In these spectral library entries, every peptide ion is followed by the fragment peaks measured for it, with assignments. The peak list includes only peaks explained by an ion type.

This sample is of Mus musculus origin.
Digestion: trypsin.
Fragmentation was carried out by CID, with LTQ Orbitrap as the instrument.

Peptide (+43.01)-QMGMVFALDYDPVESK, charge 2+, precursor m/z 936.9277
(921.4279 100.0) "b8"
(559.3065 98.0) "y5"
(1199.5150 81.8) "b10"
(1639.7057 70.2) "b14"
(808.3447 63.2) "b7"
(674.3326 49.9) "y6"
(1314.5419 30.0) "b11"
(1283.6074 29.2) "y11"
(491.1713 25.6) "b4"
(590.2390 25.4) "b5"
(837.3975 24.2) "y7"
(1136.5398 22.4) "y10"
(737.3071 20.5) "b6"
(1047.4949 18.7) "y9-H2O"
(851.3894 16.9) "y15^2+"
(1065.5024 16.3) "y9"
(952.4186 15.4) "y8"
Posterior probability: 0.90

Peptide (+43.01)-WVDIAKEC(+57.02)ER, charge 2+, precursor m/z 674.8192
(666.3030 100.0) "prec-NH3^2+"
(792.3632 41.8) "y6"
(593.2324 29.7) "y4"
(721.3268 28.4) "y5"
(453.2275 27.9) "y7^2+"
(560.2744 25.9) "y9^2+"
(1020.4719 20.5) "y8"
(510.7405 18.4) "y8^2+"
(444.1863 17.1) "b3"
(464.1906 15.2) "y3"
(905.4468 13.8) "y7"
(557.2697 12.9) "b4"
(628.3065 5.2) "b5"
(230.0914 4.9) "b1"
(575.2221 4.6) "y4-H2O"
(665.8102 4.2) "prec-H2O^2+"
(1119.5398 3.4) "y9"
(885.4423 2.6) "b7"
(396.6860 2.5) "y6^2+"
(329.1599 2.4) "b2"
Posterior probability: 0.85